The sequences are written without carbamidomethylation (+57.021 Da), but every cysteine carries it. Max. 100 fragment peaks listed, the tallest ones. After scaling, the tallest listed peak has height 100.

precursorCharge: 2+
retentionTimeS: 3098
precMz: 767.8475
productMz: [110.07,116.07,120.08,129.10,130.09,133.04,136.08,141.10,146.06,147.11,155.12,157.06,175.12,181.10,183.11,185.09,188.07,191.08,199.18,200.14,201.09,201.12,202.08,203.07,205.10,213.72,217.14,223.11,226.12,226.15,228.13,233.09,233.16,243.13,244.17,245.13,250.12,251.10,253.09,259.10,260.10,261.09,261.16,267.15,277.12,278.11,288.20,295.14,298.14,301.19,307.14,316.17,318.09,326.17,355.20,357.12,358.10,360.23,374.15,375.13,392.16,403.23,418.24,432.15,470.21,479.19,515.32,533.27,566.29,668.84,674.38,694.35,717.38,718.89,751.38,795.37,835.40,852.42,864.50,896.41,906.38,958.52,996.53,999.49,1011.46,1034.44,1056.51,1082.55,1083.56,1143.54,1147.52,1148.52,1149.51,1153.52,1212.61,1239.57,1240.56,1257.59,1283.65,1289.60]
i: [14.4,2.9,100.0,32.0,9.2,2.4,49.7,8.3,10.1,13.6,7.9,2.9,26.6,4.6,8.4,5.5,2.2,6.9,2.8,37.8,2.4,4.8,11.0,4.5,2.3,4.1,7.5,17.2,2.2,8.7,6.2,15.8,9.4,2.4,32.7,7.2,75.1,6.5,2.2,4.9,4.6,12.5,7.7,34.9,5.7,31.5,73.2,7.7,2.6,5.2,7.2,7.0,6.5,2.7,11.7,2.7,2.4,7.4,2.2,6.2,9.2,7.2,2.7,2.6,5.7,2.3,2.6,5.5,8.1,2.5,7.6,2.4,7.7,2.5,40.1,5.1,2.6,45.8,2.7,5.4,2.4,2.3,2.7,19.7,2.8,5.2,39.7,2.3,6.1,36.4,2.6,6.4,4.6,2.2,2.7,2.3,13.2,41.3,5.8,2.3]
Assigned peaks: 120.08 = imm F; 250.12 = a2; 288.20 = y2; 136.08 = imm Y; 852.42 = y7; 1257.59 = y11; 751.38 = y6; 1056.51 = y9; 1143.54 = y10; 278.11 = b2; 175.12 = y1; 999.49 = y8; 1240.56 = y11-NH3; 261.09 = b2-NH3; 202.08 = NS internal; 392.16 = b3; 566.29 = y4; 403.23 = y3; 375.13 = b3-NH3; 259.10 = NSG internal; 260.10 = b2-H2O; 694.35 = y5; 479.19 = b4; 1239.57 = y11-H2O; 205.10 = GF internal; 374.15 = b3-H2O
Candidates, best first:
1) NYNSGFTGQYDLR | 99%
PTMs: none | Elemental formula: C67H95N19O23 | Explained intensity: 56% | Species: Dreissena polymorpha | Precursor neutral mass: 1533.680 Da | Stretches of unproven order: N1-Y2

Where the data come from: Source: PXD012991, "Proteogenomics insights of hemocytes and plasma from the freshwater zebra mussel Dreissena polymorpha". The sample originates from Dreissena polymorpha. Digestion enzyme: trypsin. Mass spectrometer used: Q Exactive.